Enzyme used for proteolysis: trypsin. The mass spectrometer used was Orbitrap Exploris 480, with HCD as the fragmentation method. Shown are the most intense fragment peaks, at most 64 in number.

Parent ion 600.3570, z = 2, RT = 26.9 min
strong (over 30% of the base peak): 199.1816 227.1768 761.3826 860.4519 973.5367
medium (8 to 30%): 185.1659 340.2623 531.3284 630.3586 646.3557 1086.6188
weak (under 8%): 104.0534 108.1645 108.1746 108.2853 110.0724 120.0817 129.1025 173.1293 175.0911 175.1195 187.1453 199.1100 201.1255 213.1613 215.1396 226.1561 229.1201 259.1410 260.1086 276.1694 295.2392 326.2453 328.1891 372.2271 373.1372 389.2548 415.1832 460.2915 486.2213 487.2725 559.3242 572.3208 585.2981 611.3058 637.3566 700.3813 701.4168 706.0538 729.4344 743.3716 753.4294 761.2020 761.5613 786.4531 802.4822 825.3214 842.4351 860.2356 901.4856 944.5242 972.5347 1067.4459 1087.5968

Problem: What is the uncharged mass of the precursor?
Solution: Applying (m/z − 1.00728) × 2 yields 1198.699 Da.

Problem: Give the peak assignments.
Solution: 175.1195 y1 +R, 276.1694 y2 +T, 389.2548 y3 +I, 460.2915 y4 +A, 531.3284 y5 +A, 646.3557 y6 +D, 761.3826 y7 +D, 860.4519 y8 +V, 973.5367 y9 +I, 487.2725 y9^2, 1086.6188 y10 +L, 227.1768 b2 +IL, 340.2623 b3 +I, 259.1410 y2-NH3, 372.2271 y3-NH3, 743.3716 y7-H2O, 842.4351 y8-H2O, 199.1816 a2, 185.1659 int. IV-CO, 187.1453 int. IT-CO, 213.1613 int. IV, 215.1396 int. IT, 326.2453 int. LIV, 328.1891 int. IVD, 373.1372 int. DDAA

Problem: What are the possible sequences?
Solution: ILIVDDAAITR
Confidence in the match: 0.99
Alternative assignments: none

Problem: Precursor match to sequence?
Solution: Calc. m/z 600.3533, error +6.1 ppm.

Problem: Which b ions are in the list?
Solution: b2 and b3.

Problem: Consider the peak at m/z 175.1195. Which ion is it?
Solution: The ion at m/z 175.1195 is y1, corresponding to the last residue (R), charge 1+.